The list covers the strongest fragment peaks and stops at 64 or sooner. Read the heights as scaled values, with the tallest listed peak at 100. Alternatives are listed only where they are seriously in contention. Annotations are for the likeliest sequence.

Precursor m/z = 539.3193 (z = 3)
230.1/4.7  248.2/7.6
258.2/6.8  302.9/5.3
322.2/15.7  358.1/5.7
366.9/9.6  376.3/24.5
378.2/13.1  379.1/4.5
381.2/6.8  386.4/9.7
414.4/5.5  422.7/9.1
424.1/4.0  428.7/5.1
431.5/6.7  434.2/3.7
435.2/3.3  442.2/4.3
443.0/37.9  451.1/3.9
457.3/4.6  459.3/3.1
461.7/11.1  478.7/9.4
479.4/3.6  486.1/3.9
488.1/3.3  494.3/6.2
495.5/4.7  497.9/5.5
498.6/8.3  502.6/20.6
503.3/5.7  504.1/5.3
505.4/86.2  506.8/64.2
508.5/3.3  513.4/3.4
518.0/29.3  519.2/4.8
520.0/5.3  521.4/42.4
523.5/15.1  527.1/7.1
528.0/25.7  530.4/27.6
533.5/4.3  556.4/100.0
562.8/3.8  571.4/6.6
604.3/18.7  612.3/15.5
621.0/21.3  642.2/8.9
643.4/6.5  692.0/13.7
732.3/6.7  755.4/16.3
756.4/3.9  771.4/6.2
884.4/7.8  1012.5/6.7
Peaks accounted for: y1 376.3, y2 505.4, y3 604.3, y4 732.3, y4^2 366.9, y5^2 431.5, b3 642.2, b3^2 322.2, b4 755.4, b4^2 378.2, b5 884.4, b5^2 443.0, b6 1012.5, b6^2 506.8, b7^2 556.4, y5-NH3^2 or y5-H2O^2 422.7, b8-NH3^2 or b8-H2O^2 612.3, b8^2 or y8-H2O^2 621.0, b4 iso1 756.4
Rank 1: (tmt)-QNK(ac)LEQVEK(tmt) - firm, 99%
PTMs: a TMT 6/10/11-plex tag on the N-terminus, acetylation on K3 and a TMT 6/10/11-plex tag on K9
Theoretical neutral mass: 1614.9347 Da
Precursor error: +0.9 ppm
Cleavages seen: 6 of 8
Protein match: ATP synthase peripheral stalk subunit OSCP, mitochondrial (ATP5PO, P48047)
Location: 52-60
Residues whose order the peaks leave open: Q1-K3

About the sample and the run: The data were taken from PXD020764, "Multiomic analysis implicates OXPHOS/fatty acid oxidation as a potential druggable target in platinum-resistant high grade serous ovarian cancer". Species: Homo sapiens. Cell lysates digested, acetyl-lysine peptides enriched with an antibody, TMT-10plex labelled with a pooled bridge channel, analysed by LC-MS/MS on an Orbitrap Fusion. Sample conditions: material: cells; health: high grade serous ovarian cancer; extract: acetyl-lysine peptide enrichment (acetylome); multiplexed conditions: cell line pairs (platinum-sensitive and resistant), carboplatin 8 h, 24 h or vehicle, plus bridge channel. Cleaved with trypsin. Spectra were recorded on Orbitrap Fusion using CID fragmentation. Fragments were measured at unit resolution, so match them within 0.5 m/z.